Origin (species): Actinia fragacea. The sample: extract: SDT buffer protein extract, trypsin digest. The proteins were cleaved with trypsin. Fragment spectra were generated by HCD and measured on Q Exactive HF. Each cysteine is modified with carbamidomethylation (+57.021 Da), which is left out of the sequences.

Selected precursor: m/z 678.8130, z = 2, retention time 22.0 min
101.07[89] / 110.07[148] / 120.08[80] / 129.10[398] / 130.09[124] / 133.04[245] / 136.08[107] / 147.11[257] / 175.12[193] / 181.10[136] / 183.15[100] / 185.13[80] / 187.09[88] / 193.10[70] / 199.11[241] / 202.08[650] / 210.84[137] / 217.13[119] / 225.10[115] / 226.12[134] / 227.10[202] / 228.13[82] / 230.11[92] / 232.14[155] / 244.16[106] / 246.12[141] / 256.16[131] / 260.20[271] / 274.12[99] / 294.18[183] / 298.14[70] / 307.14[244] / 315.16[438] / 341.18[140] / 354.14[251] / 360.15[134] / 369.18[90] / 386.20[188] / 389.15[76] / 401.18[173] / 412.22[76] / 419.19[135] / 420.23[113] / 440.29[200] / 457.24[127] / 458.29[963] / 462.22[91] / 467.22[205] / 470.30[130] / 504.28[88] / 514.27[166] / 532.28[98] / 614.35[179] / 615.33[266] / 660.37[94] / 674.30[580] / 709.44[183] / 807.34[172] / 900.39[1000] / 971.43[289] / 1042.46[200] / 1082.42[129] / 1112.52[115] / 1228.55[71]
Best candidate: SNLAAPEPDDAEK (confidence 99%)
Molecular formula: C56H89N15O24
Theoretical neutral mass: 1355.6205 Da
Precursor mass error: -6.7 ppm
Intensity explained: 37%
Bonds covered: 7 of 12
Protein match: 39S ribosomal protein L12, mitochondrial-like (LOC116304913, A0A6P8IX02)
Observed mass: 1355.611 Da
Specificity: one end was not made by the enzyme
Order taken from the database: S1-N2, P6-E7, P8-D9, D10-E12
What each peak is: 129.10 y1-H2O | 130.09 y1-NH3 | 147.11 y1 | 202.08 b2 | 256.16 LAA internal | 298.14 b3-NH3 | 315.16 b3 | 369.18 b4-NH3 | 386.20 b4 | 457.24 b5 | 462.22 y4 | 674.30 y6 | 900.39 y8 | 971.43 y9 | 1042.46 y10